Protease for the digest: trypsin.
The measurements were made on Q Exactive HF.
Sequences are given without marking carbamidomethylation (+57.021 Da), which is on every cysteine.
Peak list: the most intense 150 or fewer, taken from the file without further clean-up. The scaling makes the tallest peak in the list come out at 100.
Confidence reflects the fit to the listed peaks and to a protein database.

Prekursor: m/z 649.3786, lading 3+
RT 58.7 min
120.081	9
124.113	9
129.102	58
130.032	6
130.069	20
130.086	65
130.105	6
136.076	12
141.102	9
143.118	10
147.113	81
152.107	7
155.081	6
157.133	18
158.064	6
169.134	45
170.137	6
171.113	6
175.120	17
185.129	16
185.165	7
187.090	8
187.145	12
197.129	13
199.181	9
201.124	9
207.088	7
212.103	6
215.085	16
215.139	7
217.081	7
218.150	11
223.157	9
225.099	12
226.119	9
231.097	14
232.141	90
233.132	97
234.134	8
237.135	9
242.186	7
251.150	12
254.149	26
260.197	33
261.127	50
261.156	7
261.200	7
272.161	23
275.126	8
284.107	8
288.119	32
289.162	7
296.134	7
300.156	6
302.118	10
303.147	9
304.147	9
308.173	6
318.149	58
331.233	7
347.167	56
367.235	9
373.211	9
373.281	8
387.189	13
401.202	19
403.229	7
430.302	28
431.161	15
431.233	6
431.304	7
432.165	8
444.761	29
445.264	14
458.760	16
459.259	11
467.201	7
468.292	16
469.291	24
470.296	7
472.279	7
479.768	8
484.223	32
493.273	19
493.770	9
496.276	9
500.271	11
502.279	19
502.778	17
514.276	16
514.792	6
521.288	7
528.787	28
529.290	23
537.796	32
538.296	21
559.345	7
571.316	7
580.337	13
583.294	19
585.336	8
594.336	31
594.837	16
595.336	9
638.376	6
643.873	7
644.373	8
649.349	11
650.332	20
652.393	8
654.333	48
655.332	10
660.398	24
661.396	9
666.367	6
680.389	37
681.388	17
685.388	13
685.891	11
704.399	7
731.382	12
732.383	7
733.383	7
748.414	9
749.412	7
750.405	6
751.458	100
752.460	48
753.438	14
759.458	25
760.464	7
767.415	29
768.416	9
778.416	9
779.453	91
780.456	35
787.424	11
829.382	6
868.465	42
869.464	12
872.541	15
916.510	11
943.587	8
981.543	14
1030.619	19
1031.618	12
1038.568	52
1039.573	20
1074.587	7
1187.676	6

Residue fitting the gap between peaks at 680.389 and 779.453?
For a gap of 99.064, the match is valine (V), with residue mass 99.068.

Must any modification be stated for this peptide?
The answer is no.

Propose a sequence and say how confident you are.
* IAQRPNVHSALVTEGLIK 99%

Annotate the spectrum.
mz,ion
147.11,y1
260.20,y2
373.28,y3
187.15,y3++
430.30,y4
559.35,y5
660.40,y6
759.46,y7
872.54,y8
943.59,y9
1030.62,y10
185.13,b2
469.29,b4
680.39,b6
779.45,b7
916.51,b8
458.76,b8++
502.28,b9++
1074.59,b10
537.80,b10++
1187.68,b11
594.34,b11++
643.87,b12++
787.42,b15++
129.10,y1-H2O
130.09,y1-NH3
242.19,y2-H2O
493.27,b9-H2O++
528.79,b10-H2O++
585.34,b11-H2O++
685.39,b13-H2O++
750.41,b14-NH3++
778.42,b15-H2O++
157.13,a2
652.39,a6
751.46,a7
254.15,int. SAL-H2O
272.16,int. SAL
288.12,int. TEG
296.13,int. HSA
300.16,int. EGL
387.19,int. VTEG
401.20,int. TEGL
261.20,y2 isotope
431.30,y4 isotope
459.26,b8++ isotope
470.30,b4 isotope
493.77,b9-H2O++ isotope
502.78,b9++ isotope
529.29,b10-H2O++ isotope
538.30,b10++ isotope
594.84,b11++ isotope
595.34,b11++ 2nd isotope
644.37,b12++ isotope
661.40,y6 isotope
681.39,b6 isotope
685.89,b13-H2O++ isotope
752.46,a7 isotope
760.46,y7 isotope
780.46,b7 isotope
1031.62,y10 isotope

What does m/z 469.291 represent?
It is b4 at m/z 469.291: the first 4 residues (IAQR), charge 1+.